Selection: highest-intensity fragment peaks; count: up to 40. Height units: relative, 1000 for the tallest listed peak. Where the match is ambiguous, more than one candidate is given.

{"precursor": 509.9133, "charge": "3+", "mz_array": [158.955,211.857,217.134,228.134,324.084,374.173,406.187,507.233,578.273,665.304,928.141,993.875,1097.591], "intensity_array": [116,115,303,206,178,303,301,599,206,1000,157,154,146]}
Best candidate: LNPFEYVSATAC[Carbamidomethyl]R
Estimated confidence: 90%
Mods: carbamidomethylation on C12
Chemical formula: C67H102N18O21S
Precursor error: -0.5 ppm
Bonds covered: 5 of 12
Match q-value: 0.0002
Source protein: SWI/SNF complex subunit SMARCC2 (swsn-1, H8ESF3)
Residues: 134-146
Organism: Caenorhabditis elegans
Precursor neutral mass: 1526.718 Da
Fragment assignments: 665.304 y_6; 507.233 y_4; 374.173 y_7-NH3^2; 406.187 y_3; 228.134 b_2; 578.273 y_5

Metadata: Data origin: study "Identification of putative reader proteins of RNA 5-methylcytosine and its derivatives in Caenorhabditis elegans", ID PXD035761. The sample analysed here came from Caenorhabditis elegans. Sample conditions: material: whole worm lysate, RNA bait pulldown; time: gravid adult; medium: NGM plates with E. coli HB101. The sample was digested using trypsin. MS/MS acquired on Q Exactive. The peak lists were processed by MaxQuant, which moves fragments of known charge to their 1+ m/z.